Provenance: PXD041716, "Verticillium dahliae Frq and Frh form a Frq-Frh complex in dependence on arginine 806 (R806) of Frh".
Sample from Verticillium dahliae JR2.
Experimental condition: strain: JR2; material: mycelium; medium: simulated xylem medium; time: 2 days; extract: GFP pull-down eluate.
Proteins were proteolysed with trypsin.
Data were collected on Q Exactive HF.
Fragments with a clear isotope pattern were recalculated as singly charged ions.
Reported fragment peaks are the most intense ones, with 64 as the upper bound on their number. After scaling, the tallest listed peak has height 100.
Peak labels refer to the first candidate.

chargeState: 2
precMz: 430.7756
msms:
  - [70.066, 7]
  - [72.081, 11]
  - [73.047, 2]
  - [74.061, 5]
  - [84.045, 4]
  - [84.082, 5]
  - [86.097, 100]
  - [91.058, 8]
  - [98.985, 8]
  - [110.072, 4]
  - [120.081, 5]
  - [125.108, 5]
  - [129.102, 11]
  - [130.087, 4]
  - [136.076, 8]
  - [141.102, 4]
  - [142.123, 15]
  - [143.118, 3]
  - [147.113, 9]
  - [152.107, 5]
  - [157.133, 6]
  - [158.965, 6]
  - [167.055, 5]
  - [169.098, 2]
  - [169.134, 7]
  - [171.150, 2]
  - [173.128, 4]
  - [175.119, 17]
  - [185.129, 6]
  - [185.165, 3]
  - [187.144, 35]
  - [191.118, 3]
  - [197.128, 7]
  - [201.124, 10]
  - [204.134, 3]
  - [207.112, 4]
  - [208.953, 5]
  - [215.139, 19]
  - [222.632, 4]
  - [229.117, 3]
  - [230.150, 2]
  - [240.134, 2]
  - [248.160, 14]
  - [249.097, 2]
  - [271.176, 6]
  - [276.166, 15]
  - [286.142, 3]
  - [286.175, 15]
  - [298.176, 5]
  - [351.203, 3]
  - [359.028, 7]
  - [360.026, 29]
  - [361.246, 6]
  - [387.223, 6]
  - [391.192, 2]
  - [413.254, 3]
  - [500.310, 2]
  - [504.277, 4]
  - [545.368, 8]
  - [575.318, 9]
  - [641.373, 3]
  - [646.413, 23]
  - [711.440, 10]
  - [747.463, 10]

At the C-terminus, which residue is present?
It is lysine (K).

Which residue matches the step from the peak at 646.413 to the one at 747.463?
Between the peaks lies a gap of 101.050, matching threonine (T), for which the residue mass is 101.048.

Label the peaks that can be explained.
147.113 y1, 248.160 y2, 361.246 y3, 545.368 y5, 646.413 y6, 747.463 y7, 215.139 b2, 500.310 b5, 129.102 y1-H2O, 130.087 y1-NH3, 230.150 y2-H2O, 197.128 b2-H2O, 298.176 b3-H2O, 187.144 a2, 157.133 int. IA-CO, 185.129 int. IA, 286.175 int. TIA, 387.223 int. TTIA, 74.061 imm(T), 84.082 imm(K-NH3), 86.097 imm(L/I)

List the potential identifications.
LTTIAITK 99%